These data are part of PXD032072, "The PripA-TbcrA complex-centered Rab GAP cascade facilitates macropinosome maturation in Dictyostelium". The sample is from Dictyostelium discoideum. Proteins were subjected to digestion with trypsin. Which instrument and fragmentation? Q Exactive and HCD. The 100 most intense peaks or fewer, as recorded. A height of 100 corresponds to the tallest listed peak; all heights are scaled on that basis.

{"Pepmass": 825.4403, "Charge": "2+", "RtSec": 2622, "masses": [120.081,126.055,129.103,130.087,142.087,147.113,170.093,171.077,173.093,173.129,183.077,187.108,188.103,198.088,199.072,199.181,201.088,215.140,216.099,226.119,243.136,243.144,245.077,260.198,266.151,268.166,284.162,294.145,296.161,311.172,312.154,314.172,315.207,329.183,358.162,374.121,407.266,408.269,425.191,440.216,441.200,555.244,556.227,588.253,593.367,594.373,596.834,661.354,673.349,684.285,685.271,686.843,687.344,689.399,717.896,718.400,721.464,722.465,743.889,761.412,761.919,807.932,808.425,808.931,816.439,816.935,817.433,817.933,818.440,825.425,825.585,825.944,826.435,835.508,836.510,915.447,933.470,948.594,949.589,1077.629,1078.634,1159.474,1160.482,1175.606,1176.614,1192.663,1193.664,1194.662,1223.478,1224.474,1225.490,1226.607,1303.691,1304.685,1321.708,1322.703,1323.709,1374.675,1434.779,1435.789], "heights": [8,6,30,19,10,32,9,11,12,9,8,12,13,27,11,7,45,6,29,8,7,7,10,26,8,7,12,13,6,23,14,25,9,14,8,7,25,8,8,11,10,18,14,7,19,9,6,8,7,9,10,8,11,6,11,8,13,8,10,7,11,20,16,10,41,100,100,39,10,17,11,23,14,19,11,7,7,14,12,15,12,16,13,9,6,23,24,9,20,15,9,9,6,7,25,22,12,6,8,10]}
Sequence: QSIEDELNKK[+58.0055]FLK
P(correct): 75%
Observed mass: 1648.866 Da
What each peak is: y1 = 147.113 | y2 = 260.198 | y3 = 407.266 | y4 = 593.367 | y5 = 721.464 | y6 = 835.508 | y7 = 948.594 | y8 = 1077.629 | y9 = 1192.663 | y9 2+ = 596.834 | y10 = 1321.708 | y10 2+ = 661.354 | y11 = 1434.779 | y11 2+ = 717.896 | y12 2+ = 761.412 | b2 = 216.099 | b3 = 329.183 | y1-H2O = 129.103 | y1-NH3 = 130.087 | y10-H2O = 1303.691 | y10-NH3 = 1304.685 | b2-H2O = 198.088 | b2-NH3 = 199.072 | b3-H2O = 311.172 | b3-NH3 = 312.154 | b4-H2O = 440.216 | b4-NH3 = 441.200 | b5-H2O = 555.244 | b5-NH3 = 556.227 | b6-H2O = 684.285 | b6-NH3 = 685.271 | b10-NH3 = 1226.607 | b11-H2O 2+ = 686.843 | b11-NH3 2+ = 687.344 | a2 = 188.103 | parent-H2O 2+ = 816.439 | parent-NH3 2+ = 816.935 | IE-CO internal = 215.140 | IE internal = 243.136 | NK internal = 243.144 | ED internal = 245.077 | IED internal = 358.162 | EDE internal = 374.121 | F immonium = 120.081 | y3 M+1 = 408.269 | y4 M+1 = 594.373 | y11 2+ M+1 = 718.400 | y5 M+1 = 722.465 | y12 2+ M+1 = 761.919 | parent-NH3 2+ M+1 = 817.433 | parent-NH3 2+ M+2 = 817.933 | parent-NH3 2+ M+3 = 818.440 | y6 M+1 = 836.510 | y8 M+1 = 1078.634 | y9 M+1 = 1193.664 | y9 M+2 = 1194.662 | y10 M+1 = 1322.703 | y10 M+2 = 1323.709 | y11 M+1 = 1435.789